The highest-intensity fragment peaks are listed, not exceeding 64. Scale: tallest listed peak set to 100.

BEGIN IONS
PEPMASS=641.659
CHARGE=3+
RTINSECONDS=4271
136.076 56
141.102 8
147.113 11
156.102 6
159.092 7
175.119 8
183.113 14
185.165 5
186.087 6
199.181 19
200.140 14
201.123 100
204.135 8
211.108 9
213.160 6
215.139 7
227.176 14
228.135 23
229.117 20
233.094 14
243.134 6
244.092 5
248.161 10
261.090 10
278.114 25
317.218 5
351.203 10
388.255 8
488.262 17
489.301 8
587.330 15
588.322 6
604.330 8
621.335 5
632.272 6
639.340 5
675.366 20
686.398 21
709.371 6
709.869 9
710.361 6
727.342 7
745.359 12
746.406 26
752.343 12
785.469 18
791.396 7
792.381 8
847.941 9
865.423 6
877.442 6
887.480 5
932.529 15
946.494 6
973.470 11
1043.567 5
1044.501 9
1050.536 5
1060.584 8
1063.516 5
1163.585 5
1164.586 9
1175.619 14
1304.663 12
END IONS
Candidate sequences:
1. DIYNLEDQFVVVHGFK | confident
Mods: none
Calculated mass: 1921.9574 Da
Assignments: 136.076 imm Y, 147.113 y1, 200.140 NL-CO internal, 201.123 a2, 211.108 b2-H2O, 215.139 LE-CO internal, 228.135 NL internal, 229.117 b2, 243.134 LE internal, 244.092 DQ internal, 278.114 YN internal, 351.203 y3, 488.262 y4, 587.330 y5, 588.322 y10 2+, 686.398 y6, 709.371 y12 2+, 709.869 y12 2+ M+1, 785.469 y7, 847.941 y14 2+, 932.529 y8, 1043.567 y9-NH3, 1060.584 y9, 1175.619 y10, 1304.663 y11

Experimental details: Species sampled: Maribacter sp. MAR_2009_72. Experimental condition: strain: MAR_2009_72 (DSM 29384); material: cells; medium: HaHa_100V with 0.3 g/L casamino acids; treatment: galactose; dose: 2 g/L; time: harvest at OD600 0.25. Cleavage enzyme: trypsin. For these measurements the instrument was Q Exactive HF and fragmentation was done by HCD.